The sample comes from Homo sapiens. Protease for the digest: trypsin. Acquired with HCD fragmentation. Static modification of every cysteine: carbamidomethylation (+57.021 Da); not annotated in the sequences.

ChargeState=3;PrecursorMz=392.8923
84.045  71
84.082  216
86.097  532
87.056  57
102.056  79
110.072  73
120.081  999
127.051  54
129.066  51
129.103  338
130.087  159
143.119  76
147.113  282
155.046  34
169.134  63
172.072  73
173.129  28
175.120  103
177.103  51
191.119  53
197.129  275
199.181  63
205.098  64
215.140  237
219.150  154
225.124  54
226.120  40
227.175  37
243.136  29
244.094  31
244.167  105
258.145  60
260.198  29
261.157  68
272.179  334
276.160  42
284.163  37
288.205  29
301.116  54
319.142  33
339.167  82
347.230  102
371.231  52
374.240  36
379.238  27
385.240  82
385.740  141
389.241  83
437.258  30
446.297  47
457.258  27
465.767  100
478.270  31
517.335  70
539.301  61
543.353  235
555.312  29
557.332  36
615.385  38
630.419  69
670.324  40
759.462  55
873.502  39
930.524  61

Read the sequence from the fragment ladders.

The neutral mass of the precursor (m/z 392.8923, 3+) is 1175.655 Da.

y series from the C-terminal end, starting value H2O + H+ (19.018):
y1 147.113: +128.095 = K
y2 276.160: +129.047 = E
y3 389.241: +113.081 = L/I
y4 517.335: +128.094 = K
y5 630.419: +113.084 = L/I
y6 759.462: +129.043 = E
y7 873.502: +114.040 = N
y8 930.524: +57.022 = G
Delta (MH+ - last y): 246.14 = a gap, perhaps F + V

Combined: (246.14 Da)GNELKLEK. These steps give only the mass of each gap. L = Leu or Ile.

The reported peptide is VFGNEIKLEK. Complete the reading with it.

The gap of 246.14 is VF, calculated 246.137.
Peptide mass: 1175.655 Da (calculated).

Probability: 99%
Peak assignments: imm E-H2O at 84.045, imm K-NH3 at 84.082, imm L/I at 86.097, imm N at 87.056, imm E at 102.056, imm F at 120.081, y1-H2O at 129.103, y1-NH3 at 130.087, y1 at 147.113, internal GN at 172.072, internal FG-CO at 177.103, internal FG at 205.098, internal EI-CO at 215.140, a2 at 219.150, internal EI-H2O at 225.124, internal EI at 243.136, internal NE at 244.094, y2-H2O at 258.145, y2 at 276.160, internal GNE at 301.116, internal FGN at 319.142, y3-H2O at 371.231, y3 at 389.241, y7++ at 437.258, y8-NH3++ at 457.258, y8++ at 465.767, y4 at 517.335, y9++ at 539.301, y5 at 630.419, y6 at 759.462, y7 at 873.502, y8 at 930.524